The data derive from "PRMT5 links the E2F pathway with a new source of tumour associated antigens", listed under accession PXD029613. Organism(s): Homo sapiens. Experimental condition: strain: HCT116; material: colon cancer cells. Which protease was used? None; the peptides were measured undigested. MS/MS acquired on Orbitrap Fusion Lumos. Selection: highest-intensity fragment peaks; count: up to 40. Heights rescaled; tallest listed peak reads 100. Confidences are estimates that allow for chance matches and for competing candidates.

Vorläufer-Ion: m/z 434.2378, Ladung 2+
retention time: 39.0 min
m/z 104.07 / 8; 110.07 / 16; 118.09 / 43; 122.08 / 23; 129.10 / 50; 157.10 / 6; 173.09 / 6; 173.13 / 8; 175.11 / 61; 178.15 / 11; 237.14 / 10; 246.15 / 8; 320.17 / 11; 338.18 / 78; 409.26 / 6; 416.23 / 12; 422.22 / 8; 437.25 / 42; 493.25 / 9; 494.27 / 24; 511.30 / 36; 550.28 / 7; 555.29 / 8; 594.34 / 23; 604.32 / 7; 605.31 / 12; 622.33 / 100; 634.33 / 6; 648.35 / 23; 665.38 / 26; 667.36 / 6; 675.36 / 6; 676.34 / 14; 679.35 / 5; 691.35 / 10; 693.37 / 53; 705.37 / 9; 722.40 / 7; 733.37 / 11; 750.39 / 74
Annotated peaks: 118.09 -> y1 +V, 175.11 -> y2 +G, 246.15 -> y3 +A, 667.36 -> y7, 338.18 -> b3 +SIH, 437.25 -> b4 +V, 494.27 -> b5 +G, 622.33 -> b6 +Q, 693.37 -> b7 +A, 750.39 -> b8 +G, 157.10 -> y2-H2O, 320.17 -> b3-H2O, 604.32 -> b6-H2O, 605.31 -> b6-NH3, 675.36 -> b7-H2O, 676.34 -> b7-NH3, 733.37 -> b8-NH3, 173.13 -> a2, 409.26 -> a4, 594.34 -> a6, 665.38 -> a7, 722.40 -> a8, 237.14 -> int(HV), 422.22 -> int(HVGQ), 110.07 -> immonium H
Candidates: {"SIHVGQAGV": "99%"}
Molecular formula: C37H62N12O12 | Precursor error: +0.0 ppm | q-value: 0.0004 | Observed mass: 866.461 Da | Order taken from the database: S1-I2